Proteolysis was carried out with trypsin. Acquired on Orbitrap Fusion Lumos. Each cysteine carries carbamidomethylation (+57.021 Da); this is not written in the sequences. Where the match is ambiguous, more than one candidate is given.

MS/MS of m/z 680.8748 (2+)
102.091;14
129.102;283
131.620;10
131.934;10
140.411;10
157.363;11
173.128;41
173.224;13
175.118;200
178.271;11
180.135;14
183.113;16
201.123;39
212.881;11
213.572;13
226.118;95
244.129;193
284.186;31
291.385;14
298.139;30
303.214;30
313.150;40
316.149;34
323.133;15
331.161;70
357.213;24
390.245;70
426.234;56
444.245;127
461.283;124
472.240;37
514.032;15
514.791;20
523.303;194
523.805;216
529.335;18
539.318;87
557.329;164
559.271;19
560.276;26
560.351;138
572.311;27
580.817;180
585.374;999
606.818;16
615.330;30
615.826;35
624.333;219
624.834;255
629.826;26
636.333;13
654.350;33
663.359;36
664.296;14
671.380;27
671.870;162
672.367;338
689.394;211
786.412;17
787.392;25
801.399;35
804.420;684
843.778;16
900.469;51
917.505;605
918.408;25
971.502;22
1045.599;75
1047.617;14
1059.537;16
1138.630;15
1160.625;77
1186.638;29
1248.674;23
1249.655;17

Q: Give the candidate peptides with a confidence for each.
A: LSDKLDEVASKR - 0.99

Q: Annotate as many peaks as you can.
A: 173.13: a2 | 175.12: y1 | 183.11: b2-H2O | 201.12: b2 | 244.13: int DK | 298.14: b3-H2O | 303.21: y2 | 313.15: int SDK-H2O | 316.15: b3 | 331.16: int SDK | 357.21: int DKL | 390.25: y3 | 426.23: b4-H2O | 444.25: b4 | 461.28: y4 | 472.24: int DKLD | 514.79: y9-NH3++ | 523.30: y9++ | 523.81: y9++ isotope | 529.34: a5 | 539.32: b5-H2O | 557.33: b5 | 560.35: y5 | 580.82: y10++ | 615.33: y11-H2O++ | 615.83: y11-H2O++ isotope | 624.33: y11++ | 624.83: y11++ isotope | 654.35: b6-H2O | 671.38: y6-H2O | 671.87: parent-H2O++ | 689.39: y6 | 786.41: y7-H2O | 787.39: y7-NH3 | 801.40: b7 | 804.42: y7 | 900.47: b8 | 917.51: y8 | 971.50: b9 | 1045.60: y9 | 1160.63: y10 | 1186.64: b11